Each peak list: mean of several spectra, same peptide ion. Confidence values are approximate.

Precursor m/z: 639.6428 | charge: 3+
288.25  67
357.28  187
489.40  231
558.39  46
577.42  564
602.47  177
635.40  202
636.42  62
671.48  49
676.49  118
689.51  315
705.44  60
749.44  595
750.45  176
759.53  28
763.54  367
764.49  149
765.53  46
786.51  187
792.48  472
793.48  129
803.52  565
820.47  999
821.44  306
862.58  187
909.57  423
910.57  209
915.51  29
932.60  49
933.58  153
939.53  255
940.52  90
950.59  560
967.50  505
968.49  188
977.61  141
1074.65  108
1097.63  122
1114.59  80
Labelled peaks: 820.47 b7; 749.44 b6; 803.52 y7; 950.59 y8; 967.50 b8; 792.48 a7; 763.54 b13-H2O++; 689.51 y6; 821.44 b7 isotope; 489.40 y4; 635.40 b5; 968.49 b8 isotope; 357.28 y3-NH3; 786.51 y7-NH3; 602.47 y5; 750.45 b6 isotope; 933.58 y8-NH3; 1097.63 y9; 1114.59 b9; 636.42 b5 isotope; 932.60 y8-H2O; 671.48 y6-H2O
Rank 1: DREAYNAFFNSLDQVK 99%
Mods: none; Chemical formula: C85H125N23O28

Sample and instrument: The sample is from Zea mays. Fragmentation mode: HCD. Low-resolution MS/MS; allow 0.5 m/z on fragment masses.